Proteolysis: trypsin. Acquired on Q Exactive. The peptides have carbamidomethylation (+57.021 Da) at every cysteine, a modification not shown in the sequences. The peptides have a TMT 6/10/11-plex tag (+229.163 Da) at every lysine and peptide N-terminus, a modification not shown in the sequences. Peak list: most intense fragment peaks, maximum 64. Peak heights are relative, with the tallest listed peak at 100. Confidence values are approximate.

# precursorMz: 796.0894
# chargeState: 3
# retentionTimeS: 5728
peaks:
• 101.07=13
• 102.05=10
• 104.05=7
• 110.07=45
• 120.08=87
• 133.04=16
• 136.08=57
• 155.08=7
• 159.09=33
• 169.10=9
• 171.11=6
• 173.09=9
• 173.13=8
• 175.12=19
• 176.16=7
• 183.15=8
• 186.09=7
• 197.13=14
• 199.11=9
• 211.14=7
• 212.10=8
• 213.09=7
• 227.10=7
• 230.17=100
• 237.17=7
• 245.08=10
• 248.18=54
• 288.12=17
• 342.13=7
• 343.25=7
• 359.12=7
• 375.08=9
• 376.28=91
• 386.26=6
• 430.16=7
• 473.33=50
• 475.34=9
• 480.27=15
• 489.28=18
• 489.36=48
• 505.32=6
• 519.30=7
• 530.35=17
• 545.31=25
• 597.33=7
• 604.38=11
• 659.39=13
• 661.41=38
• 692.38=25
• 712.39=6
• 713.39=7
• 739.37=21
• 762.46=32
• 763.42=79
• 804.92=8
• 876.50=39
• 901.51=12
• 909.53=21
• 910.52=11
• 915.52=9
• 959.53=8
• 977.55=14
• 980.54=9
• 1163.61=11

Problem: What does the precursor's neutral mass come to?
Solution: By the relation M = (m/z − 1.00728) × 3, M is 2385.246 Da.

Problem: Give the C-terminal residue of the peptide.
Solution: Lysine (K).

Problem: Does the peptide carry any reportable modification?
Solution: The answer is no.

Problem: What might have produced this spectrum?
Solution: ISDFAITADENAFTGDIK (confident)

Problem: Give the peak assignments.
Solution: 376.28 [y1], 489.36 [y2], 604.38 [y3], 661.41 [y4], 762.46 [y5], 909.53 [y6], 343.25 [b1], 545.31 [b3], 692.38 [b4], 763.42 [b5], 876.50 [b6], 977.55 [b7], 1163.61 [b9], 959.53 [b7-H2O], 155.08 [internal TA-H2O], 173.09 [internal TA], 186.09 [internal NA], 245.08 [internal DE], 288.12 [internal TAD], 359.12 [internal DEN], 430.16 [internal ADEN], 102.05 [imm(E)], 120.08 [imm(F)], 230.17 [intact tag]

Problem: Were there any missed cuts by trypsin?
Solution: No missed sites.

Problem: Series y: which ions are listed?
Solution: y1, y2, y3, y4, y5 and y6.

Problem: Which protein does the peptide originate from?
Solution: Inter-alpha-trypsin inhibitor heavy chain H1 (ITIH1, Q0VCM5), residues 92 to 109.